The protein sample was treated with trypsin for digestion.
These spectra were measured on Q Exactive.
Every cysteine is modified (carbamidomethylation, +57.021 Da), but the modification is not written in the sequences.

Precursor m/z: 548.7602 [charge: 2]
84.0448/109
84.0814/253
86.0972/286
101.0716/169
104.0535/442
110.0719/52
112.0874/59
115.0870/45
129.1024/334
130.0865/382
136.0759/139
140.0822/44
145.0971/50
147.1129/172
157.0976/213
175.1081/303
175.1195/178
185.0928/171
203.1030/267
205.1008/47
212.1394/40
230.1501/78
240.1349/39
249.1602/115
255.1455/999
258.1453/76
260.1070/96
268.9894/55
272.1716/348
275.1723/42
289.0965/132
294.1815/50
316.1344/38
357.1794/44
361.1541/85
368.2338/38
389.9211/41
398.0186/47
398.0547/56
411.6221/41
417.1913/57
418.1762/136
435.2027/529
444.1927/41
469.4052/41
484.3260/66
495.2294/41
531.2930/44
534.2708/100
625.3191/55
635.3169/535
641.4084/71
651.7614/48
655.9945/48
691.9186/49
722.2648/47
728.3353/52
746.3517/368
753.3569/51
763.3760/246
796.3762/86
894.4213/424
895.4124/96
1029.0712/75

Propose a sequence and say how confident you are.
  TTMQTVCQK (confidence 0.99)

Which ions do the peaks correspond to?
84.0448 Q-NH3 immonium; 84.0814 K-NH3 immonium; 101.0716 Q immonium; 104.0535 M immonium; 129.1024 y1-H2O; 130.0865 y1-NH3; 147.1129 y1; 175.1081 a2; 185.0928 b2-H2O; 203.1030 b2; 258.1453 y2-NH3; 260.1070 int. MQ; 275.1723 y2; 289.0965 int. CQ; 316.1344 b3-H2O; 361.1541 int. TMQ; 417.1913 y3-H2O; 418.1762 y3-NH3; 435.2027 y3; 444.1927 b4-H2O; 534.2708 y4; 635.3169 y5; 746.3517 y6-NH3; 763.3760 y6; 894.4213 y7

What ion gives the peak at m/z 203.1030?
The peak at m/z 203.1030 is b2: the first 2 residues (TT), charge 1+.

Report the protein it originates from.
Sodium/glutamate symporter (FUT82_03400, A0AAE6ISL3, Treponema phagedenis), residues 361 to 369; number of other genes with the same peptide: 1.